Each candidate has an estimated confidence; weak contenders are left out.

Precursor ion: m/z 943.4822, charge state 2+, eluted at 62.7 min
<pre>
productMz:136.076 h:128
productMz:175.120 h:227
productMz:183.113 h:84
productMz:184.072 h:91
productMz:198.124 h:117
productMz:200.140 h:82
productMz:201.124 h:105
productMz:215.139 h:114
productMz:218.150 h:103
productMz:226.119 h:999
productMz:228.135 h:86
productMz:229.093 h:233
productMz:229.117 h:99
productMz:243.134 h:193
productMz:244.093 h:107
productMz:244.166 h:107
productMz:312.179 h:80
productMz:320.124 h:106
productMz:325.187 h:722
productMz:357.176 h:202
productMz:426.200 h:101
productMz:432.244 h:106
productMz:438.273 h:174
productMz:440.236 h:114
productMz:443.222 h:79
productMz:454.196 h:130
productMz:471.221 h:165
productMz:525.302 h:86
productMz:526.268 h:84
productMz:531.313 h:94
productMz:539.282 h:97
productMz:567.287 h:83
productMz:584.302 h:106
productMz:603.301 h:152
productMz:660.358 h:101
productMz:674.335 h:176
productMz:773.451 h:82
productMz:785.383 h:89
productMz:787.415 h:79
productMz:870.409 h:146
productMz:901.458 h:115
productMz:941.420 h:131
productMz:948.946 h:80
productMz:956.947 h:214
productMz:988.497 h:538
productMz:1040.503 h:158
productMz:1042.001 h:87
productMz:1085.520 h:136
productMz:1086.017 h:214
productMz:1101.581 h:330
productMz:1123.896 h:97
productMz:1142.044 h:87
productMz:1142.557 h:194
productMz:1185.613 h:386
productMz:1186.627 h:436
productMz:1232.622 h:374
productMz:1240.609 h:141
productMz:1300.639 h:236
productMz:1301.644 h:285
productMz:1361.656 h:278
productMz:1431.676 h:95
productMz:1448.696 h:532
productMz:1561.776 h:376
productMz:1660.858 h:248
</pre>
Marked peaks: 175.12 (y1+ +R), 312.18 (y2+ +H), 440.24 (y3+ +Q), 603.30 (y4+ +Y), 674.34 (y5+ +A), 787.42 (y6+ +L), 901.46 (y7+ +N), 988.50 (y8+ +S), 1101.58 (y9+ +I), 1232.62 (y10+ +M), 1361.66 (y11+ +E), 1448.70 (y12+ +S), 1561.78 (y13+ +L), 1660.86 (y14+ +V), 226.12 (b2+ +PQ), 325.19 (b3+ +V), 438.27 (b4+ +L), 525.30 (b5+ +S), 785.38 (b7+ +EM), 1431.68 (y12-NH3+), 198.12 (a2+), 183.11 (int. LS-H2O), 200.14 (int. QV-CO), 201.12 (int. LS), 228.14 (int. QV), 136.08 (immonium Y)
Call: PQVLSEMISNLAYQHR
ID confidence: 99%
Modifications: none; Calculated mass: 1884.9516 Da; Matched intensity: 53%; Bonds covered: 14 of 15; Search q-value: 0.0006; Precursor neutral mass: 1884.950 Da; Residues the ladder does not order: P1-Q2

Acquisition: Enzyme: trypsin. For these spectra the fragmentation method was HCD.